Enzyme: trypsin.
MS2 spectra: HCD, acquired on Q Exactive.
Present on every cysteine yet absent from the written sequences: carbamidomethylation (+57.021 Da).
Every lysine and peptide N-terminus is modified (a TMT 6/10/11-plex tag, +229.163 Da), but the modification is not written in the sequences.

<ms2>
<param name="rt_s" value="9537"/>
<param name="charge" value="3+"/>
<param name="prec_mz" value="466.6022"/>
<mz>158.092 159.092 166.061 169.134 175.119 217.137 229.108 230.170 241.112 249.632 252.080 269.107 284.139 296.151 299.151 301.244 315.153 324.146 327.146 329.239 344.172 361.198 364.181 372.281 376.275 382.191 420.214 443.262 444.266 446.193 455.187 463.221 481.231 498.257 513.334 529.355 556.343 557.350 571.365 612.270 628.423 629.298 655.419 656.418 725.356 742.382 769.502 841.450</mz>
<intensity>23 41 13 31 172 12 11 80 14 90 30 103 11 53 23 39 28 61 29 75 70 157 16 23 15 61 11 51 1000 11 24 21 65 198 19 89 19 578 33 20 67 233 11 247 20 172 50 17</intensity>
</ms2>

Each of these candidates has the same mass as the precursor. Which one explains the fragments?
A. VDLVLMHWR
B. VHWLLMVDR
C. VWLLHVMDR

Selected: A, VDLVLMHWR.

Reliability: confident, 99%
Marked peaks: 158.092 y1-NH3 | 159.092 imm. W | 175.119 y1 | 230.170 cleaved tag | 241.112 MH-CO internal | 249.632 y3^2+ | 269.107 MH internal | 296.151 HW-CO internal | 301.244 a1 | 315.153 y4^2+ | 324.146 HW internal | 329.239 b1 | 344.172 y2-NH3 | 361.198 y2 | 382.191 LMH internal | 444.266 b2 | 455.187 MHW internal | 481.231 y3-NH3 | 498.257 y3 | 529.355 a3 | 557.350 b3 | 612.270 y4-NH3 | 628.423 a4 | 629.298 y4 | 656.418 b4 | 725.356 y5-NH3 | 742.382 y5 | 769.502 b5 | 841.450 y6